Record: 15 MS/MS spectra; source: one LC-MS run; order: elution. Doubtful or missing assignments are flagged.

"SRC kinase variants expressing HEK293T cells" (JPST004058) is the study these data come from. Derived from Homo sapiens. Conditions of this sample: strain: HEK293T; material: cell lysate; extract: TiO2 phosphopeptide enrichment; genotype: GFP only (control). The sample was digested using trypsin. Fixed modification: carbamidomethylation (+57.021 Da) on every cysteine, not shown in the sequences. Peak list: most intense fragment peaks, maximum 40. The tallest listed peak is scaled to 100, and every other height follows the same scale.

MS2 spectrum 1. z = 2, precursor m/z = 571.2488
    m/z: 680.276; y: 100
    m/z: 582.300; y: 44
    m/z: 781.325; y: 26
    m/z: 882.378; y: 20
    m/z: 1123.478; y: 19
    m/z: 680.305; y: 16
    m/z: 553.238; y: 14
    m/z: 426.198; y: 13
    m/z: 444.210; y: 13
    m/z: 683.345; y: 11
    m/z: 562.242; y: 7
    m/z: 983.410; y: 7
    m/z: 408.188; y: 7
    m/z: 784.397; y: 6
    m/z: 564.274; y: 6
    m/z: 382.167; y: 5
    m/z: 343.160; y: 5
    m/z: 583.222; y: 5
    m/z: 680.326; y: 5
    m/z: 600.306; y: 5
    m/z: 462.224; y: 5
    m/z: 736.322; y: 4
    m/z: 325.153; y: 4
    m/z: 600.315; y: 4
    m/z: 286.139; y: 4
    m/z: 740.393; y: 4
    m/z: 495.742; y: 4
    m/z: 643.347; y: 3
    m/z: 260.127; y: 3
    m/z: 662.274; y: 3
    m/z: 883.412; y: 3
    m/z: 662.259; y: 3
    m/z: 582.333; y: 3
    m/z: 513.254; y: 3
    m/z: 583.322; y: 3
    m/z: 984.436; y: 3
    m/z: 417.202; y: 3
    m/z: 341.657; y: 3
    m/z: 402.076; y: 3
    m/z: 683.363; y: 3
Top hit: SATTTPSGS[Phospho]PR (confident)
Error: +1.6 ppm
Intensity explained: 66%
Bond coverage: 5 of 10
Ions assigned: 680.276 y6 | 582.300 y6-H3PO4 | 781.325 y7 | 882.378 y8 | 444.210 b5-H2O | 683.345 y7-H3PO4 | 562.242 precursor-H2O^2 | 983.410 y9 | 784.397 y8-H3PO4 | 382.167 y7-H2O^2 | 343.160 b4-H2O | 583.222 y5 | 462.224 b5 | 286.139 int(TPS) | 260.127 b3 | 662.259 y6-H2O

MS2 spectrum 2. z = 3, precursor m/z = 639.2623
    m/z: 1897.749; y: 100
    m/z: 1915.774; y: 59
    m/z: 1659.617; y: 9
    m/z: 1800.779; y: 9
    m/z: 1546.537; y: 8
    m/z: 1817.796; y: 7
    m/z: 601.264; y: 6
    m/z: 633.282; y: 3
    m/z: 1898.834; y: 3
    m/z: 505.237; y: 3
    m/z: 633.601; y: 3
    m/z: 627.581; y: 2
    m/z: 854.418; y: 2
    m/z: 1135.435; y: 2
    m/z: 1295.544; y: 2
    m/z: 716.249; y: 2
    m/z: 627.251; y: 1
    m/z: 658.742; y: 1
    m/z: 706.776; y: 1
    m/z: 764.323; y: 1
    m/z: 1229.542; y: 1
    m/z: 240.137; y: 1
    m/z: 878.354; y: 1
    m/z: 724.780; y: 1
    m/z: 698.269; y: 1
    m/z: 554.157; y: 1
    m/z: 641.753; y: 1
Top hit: QKIDDRDS[Phospho]DEEGASDR (fairly confident)
Error: +3.0 ppm
Intensity explained: 38%
Bond coverage: 7 of 15
Ions assigned: 1915.774 precursor | 1659.617 y14 | 1546.537 y13 | 505.237 y5 | 1135.435 b9-H2O | 716.249 y12^2 | 658.742 y11^2 | 240.137 b2-NH3 | 878.354 y8 | 724.780 y13-H3PO4^2 | 641.753 b10^2

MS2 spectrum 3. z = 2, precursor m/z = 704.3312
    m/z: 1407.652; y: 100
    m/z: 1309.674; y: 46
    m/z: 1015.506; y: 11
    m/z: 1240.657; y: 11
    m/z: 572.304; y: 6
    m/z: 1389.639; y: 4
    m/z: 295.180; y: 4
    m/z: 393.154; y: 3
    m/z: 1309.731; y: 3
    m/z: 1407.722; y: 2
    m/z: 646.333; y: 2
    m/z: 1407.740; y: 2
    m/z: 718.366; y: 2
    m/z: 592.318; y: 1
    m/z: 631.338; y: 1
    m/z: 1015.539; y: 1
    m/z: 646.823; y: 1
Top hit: S[Phospho]PKPAESPQSATK (fairly confident)
Error: +2.5 ppm
Intensity explained: 69%
Bond coverage: 5 of 12
Ions assigned: 1407.652 precursor | 1015.506 y10 | 1240.657 y12 | 572.304 y11^2 | 295.180 b3-H3PO4 | 393.154 b3 | 718.366 y7 | 631.338 y6

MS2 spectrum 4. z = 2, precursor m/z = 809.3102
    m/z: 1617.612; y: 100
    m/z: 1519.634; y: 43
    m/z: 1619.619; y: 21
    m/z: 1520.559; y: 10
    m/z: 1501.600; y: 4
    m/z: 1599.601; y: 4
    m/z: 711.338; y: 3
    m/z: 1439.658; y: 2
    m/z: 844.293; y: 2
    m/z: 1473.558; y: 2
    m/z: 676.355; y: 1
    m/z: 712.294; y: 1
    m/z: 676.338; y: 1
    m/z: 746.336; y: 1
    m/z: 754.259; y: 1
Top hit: SGS[Phospho]YSGRS[Phospho]PSPYGR (doubtful) or SGSYS[Phospho]GRS[Phospho]PSPYGR (doubtful) or SGSY[Phospho]SGRS[Phospho]PSPYGR (doubtful) or S[Phospho]GSYSGRS[Phospho]PSPYGR (doubtful)
Ions assigned (first sequence): 1617.612 precursor | 844.293 b8-H3PO4 | 1473.558 y12 | 676.338 y6

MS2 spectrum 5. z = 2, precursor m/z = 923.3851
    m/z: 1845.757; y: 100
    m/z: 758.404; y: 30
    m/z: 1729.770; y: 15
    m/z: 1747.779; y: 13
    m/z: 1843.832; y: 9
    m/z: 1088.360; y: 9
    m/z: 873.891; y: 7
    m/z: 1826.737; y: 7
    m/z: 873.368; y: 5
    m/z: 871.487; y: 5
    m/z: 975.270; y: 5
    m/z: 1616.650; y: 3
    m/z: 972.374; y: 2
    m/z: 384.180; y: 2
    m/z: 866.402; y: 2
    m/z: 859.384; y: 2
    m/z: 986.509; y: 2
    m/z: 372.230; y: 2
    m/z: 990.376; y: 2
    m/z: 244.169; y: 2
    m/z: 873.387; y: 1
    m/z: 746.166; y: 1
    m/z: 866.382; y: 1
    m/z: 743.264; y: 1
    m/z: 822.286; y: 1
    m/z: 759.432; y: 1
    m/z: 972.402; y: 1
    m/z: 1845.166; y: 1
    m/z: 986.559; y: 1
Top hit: TQSSS[Phospho]CEDLPSTTQPK (doubtful) or TQSS[Phospho]SCEDLPSTTQPK (doubtful) or TQS[Phospho]SSCEDLPSTTQPK (doubtful)
Ions assigned (first sequence): 1845.757 precursor | 758.404 y7 | 1088.360 b9 | 871.487 y8 | 975.270 b8 | 1616.650 y14 | 986.509 y9 | 372.230 y3 | 990.376 b9-H3PO4 | 244.169 y2

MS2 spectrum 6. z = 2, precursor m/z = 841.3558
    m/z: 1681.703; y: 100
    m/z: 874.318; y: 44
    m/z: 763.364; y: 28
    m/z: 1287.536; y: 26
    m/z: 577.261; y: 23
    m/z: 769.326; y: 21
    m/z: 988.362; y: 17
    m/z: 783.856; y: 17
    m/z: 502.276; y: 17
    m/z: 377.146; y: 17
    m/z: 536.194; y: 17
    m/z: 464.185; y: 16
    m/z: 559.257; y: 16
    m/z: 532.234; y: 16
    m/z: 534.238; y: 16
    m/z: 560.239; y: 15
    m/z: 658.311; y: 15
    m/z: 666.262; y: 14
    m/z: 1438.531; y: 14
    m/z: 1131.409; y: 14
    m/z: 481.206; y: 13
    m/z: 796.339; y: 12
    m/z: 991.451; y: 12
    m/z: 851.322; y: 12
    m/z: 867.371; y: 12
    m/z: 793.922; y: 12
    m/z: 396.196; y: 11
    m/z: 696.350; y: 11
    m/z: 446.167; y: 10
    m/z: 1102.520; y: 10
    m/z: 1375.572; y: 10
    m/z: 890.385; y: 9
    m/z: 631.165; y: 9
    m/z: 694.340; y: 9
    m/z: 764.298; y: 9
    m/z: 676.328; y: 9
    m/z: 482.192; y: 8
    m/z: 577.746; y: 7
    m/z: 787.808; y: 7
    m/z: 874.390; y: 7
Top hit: GSYSSIVNSSSSS[Phospho]DPK (doubtful) or GSYSSIVNSSS[Phospho]SSDPK (doubtful) or GSYSSIVNSSSS[Phospho]SDPK (doubtful) or GSYSSIVNSS[Phospho]SSSDPK (doubtful)
Ions assigned (first sequence): 1681.703 precursor | 874.318 y8 | 1287.536 y12 | 577.261 b6-H2O | 769.326 y14^2 | 988.362 y9 | 377.146 b4-H2O | 464.185 b5-H2O | 1438.531 b14 | 1102.520 y11-H3PO4 | 890.385 y9-H3PO4 | 694.340 b7 | 676.328 b7-H2O | 482.192 b5

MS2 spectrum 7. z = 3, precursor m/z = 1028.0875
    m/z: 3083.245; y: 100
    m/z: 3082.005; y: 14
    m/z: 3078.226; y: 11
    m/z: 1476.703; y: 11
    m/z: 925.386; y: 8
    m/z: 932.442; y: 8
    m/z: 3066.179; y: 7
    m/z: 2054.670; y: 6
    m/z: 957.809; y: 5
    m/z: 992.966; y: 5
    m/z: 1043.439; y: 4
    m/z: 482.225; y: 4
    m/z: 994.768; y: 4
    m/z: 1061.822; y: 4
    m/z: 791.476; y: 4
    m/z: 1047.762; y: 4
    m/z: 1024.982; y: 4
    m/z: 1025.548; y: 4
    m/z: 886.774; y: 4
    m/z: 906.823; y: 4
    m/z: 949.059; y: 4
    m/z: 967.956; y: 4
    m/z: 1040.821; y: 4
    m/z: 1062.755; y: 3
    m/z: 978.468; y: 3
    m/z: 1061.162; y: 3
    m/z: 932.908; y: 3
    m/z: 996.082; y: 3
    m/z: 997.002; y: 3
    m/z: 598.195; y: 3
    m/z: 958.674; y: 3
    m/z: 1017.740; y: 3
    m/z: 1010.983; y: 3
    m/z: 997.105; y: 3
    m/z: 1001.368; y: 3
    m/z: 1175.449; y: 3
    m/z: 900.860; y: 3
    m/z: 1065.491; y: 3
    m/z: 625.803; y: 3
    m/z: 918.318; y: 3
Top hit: none found

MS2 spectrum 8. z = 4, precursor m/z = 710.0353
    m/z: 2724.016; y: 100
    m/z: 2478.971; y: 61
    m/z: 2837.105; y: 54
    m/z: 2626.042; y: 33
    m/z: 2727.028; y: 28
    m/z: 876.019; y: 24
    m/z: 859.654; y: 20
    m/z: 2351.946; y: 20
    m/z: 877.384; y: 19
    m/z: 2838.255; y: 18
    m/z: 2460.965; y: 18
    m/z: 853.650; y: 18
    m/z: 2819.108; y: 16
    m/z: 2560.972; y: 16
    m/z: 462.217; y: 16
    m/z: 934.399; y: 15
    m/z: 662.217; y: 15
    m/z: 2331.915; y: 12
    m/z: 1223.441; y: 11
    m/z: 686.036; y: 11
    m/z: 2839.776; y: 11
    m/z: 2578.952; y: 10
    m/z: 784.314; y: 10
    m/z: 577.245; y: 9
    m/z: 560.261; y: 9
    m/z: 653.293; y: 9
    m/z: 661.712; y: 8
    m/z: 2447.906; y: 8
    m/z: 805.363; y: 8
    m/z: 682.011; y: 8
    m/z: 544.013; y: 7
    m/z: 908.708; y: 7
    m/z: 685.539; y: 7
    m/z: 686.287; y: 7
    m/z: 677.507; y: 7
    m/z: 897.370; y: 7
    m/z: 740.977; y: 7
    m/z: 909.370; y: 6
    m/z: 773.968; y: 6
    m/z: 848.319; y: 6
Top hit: LFEES[Phospho]DDKEDEDADGKEVEDADEK (fairly confident)
Error: +5.3 ppm
Intensity explained: 52%
Bond coverage: 10 of 23
Ions assigned: 2724.016 y23 | 2478.971 y22-H3PO4 | 2837.105 precursor | 2626.042 y23-H3PO4 | 859.654 y22^3 | 462.217 y4 | 934.399 y8 | 577.245 y5 | 560.261 y10^2 | 653.293 y12^2 | 2447.906 y21 | 805.363 y7 | 685.539 precursor-H3PO4^4 | 897.370 y16^2

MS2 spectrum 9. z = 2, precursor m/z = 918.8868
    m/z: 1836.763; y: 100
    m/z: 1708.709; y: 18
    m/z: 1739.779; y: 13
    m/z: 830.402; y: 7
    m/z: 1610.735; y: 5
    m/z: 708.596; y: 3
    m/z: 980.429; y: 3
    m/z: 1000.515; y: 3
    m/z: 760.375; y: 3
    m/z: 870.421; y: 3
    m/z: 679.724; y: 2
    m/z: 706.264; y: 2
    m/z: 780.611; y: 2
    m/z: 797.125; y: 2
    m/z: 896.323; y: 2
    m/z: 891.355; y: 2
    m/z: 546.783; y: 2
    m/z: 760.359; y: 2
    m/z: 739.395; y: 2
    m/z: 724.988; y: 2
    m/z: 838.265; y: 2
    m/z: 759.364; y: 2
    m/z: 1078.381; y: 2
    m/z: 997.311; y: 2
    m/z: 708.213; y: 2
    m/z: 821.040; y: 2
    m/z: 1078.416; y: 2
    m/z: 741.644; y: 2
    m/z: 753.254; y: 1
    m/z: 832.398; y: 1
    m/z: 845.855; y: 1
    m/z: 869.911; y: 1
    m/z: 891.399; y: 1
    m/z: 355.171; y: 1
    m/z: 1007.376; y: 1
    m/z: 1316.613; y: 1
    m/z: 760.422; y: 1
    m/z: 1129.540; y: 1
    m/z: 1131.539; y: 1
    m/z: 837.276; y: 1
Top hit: GAPES[Phospho]GEEGLAPDSEVGR (fairly confident)
Error: +0.9 ppm
Intensity explained: 70%
Bond coverage: 5 of 17
Ions assigned: 1836.763 precursor | 1708.709 y16 | 830.402 y8 | 1610.735 y16-H3PO4 | 980.429 b11-H3PO4 | 1000.515 y10 | 759.364 y7 | 708.213 b7 | 1078.416 b11 | 845.855 y16-H2O^2 | 869.911 precursor-H3PO4^2 | 1007.376 b10 | 1129.540 y11 | 837.276 b8

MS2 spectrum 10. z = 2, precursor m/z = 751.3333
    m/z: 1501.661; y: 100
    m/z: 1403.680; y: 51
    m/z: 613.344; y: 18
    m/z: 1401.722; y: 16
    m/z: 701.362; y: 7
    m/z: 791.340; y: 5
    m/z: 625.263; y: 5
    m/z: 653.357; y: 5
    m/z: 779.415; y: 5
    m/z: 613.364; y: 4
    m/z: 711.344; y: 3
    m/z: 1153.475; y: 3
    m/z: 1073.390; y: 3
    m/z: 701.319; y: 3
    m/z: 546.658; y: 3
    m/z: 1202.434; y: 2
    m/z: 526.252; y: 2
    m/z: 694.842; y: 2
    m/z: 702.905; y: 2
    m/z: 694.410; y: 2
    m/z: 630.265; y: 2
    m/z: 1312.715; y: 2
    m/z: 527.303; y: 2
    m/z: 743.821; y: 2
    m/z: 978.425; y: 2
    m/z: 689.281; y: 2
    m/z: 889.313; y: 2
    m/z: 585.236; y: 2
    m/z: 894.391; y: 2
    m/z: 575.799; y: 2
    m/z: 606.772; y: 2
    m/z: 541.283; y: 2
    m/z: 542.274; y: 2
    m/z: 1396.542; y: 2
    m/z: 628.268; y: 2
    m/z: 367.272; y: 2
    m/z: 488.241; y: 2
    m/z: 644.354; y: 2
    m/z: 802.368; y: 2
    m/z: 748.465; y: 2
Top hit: SLSRT[Phospho]PS[Phospho]PPPFR (doubtful) or S[Phospho]LSRTPS[Phospho]PPPFR (doubtful) or SLS[Phospho]RTPS[Phospho]PPPFR (doubtful)
Ions assigned (first sequence): 1501.661 precursor | 613.344 y5 | 791.340 b7-H3PO4 | 625.263 b5 | 779.415 y7-H3PO4 | 527.303 b5-H3PO4 | 889.313 b7

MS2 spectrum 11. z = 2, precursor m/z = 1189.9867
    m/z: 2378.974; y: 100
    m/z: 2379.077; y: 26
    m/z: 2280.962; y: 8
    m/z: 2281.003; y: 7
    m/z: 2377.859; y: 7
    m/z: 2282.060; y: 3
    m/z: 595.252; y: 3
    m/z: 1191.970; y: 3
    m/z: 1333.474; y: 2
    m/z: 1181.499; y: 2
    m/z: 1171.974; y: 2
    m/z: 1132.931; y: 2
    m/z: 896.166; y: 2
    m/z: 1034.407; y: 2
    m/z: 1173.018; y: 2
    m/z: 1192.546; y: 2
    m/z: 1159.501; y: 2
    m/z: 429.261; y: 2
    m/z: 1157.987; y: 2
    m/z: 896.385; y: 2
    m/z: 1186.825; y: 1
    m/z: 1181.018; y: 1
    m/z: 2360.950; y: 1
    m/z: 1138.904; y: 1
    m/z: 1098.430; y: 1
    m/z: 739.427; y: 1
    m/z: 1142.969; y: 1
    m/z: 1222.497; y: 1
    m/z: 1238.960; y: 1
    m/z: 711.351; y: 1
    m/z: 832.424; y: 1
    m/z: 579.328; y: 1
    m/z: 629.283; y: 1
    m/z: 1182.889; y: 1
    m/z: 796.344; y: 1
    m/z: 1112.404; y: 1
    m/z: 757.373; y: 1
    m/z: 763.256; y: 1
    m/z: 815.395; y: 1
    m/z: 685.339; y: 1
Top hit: IAELEEEQSQGS[Phospho]TTNSDWM[Oxidation]K (doubtful) or IAELEEEQSQGSTTNS[Phospho]DWM[Oxidation]K (doubtful) or IAELEEEQSQGSTT[Phospho]NSDWM[Oxidation]K (doubtful) or IAELEEEQSQGST[Phospho]TNSDWM[Oxidation]K (doubtful)
Ions assigned (first sequence): 2378.974 precursor | 595.252 y4 | 1333.474 y11-NH3 | 1157.987 precursor-CH4SO^2 | 796.344 y6 | 685.339 b6

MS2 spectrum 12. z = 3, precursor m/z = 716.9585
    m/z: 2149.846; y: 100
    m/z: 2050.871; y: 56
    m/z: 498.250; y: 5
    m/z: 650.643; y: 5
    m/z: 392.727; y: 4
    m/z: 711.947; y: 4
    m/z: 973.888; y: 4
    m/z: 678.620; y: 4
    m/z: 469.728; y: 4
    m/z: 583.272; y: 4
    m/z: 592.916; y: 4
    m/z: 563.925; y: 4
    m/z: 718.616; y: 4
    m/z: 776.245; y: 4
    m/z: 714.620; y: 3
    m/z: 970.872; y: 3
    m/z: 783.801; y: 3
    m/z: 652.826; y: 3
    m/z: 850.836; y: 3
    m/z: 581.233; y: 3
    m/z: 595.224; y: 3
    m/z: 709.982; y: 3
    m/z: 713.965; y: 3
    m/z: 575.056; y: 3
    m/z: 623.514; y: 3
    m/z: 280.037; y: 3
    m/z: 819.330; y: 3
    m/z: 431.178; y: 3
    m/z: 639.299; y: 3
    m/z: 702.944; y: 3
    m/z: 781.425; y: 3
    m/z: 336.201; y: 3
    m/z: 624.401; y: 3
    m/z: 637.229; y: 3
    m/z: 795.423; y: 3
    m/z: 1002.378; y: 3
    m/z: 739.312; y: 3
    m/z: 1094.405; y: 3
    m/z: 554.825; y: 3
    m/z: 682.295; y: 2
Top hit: TTKT[Phospho]PEDGDYS[Phospho]YEIIEK (tentative) or TTKT[Phospho]PEDGDY[Phospho]SYEIIEK (doubtful)
Ions assigned (first sequence): 973.888 y15^2 | 819.330 y13^2

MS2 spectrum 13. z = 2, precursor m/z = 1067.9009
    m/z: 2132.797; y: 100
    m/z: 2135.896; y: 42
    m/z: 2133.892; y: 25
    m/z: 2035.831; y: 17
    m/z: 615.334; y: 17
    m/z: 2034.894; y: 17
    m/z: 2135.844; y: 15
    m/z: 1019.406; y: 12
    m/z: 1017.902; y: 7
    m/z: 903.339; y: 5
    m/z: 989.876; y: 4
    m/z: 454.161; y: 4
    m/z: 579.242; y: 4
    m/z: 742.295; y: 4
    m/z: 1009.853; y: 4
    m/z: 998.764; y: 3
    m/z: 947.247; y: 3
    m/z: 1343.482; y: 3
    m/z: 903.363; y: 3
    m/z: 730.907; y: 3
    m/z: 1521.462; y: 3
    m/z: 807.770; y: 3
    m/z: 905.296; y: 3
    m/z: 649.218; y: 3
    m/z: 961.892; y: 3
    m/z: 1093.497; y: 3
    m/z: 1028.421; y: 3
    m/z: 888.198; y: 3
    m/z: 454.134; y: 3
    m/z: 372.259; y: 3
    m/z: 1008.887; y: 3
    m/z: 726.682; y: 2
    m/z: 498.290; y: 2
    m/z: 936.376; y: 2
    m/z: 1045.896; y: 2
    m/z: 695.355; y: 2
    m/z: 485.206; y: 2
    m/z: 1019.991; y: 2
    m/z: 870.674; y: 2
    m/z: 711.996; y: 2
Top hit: SAYQEYDS[Phospho]DS[Phospho]DVPEELK (tentative) or SAYQEY[Phospho]DSDS[Phospho]DVPEELK (doubtful)
Ions assigned (first sequence): 615.334 y5 | 579.242 b5 | 742.295 b6

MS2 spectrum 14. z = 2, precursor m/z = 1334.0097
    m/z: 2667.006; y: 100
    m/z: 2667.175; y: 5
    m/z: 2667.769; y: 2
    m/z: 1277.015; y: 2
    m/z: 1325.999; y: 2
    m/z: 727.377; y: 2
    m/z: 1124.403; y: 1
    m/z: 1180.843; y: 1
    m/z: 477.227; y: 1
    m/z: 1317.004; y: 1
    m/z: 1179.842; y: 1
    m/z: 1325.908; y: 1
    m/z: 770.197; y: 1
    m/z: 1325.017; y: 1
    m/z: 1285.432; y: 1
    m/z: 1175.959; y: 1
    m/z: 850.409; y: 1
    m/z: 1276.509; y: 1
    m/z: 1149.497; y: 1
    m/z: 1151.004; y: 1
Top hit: STSGNDDSTS[Phospho]LDLEWEDEEGMNR (doubtful) or STSGNDDS[Phospho]TSLDLEWEDEEGMNR (doubtful) or S[Phospho]TSGNDDSTSLDLEWEDEEGMNR (doubtful) or STS[Phospho]GNDDSTSLDLEWEDEEGMNR (doubtful)
Ions assigned (first sequence): 2667.006 precursor | 477.227 y4 | 1325.017 precursor-H2O^2 | 1276.509 y10-H2O

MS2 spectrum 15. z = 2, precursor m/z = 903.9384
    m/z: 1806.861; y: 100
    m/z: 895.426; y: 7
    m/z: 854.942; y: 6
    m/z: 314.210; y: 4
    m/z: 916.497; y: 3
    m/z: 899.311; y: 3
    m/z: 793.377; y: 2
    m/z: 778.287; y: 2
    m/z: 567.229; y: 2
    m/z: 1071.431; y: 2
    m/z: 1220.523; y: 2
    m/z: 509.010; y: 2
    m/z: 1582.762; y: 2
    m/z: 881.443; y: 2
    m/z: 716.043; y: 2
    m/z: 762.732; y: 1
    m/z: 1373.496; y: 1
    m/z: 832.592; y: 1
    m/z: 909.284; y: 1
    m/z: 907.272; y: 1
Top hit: HSS[Phospho]TGDLLSLELQQAK (tentative) or HSST[Phospho]GDLLSLELQQAK (doubtful) or HS[Phospho]STGDLLSLELQQAK (doubtful)
Ions assigned (first sequence): 1806.861 precursor | 895.426 precursor-NH3^2 | 854.942 precursor-H3PO4^2 | 916.497 y8 | 793.377 b8-H3PO4 | 778.287 b7 | 1220.523 b11 | 1582.762 y14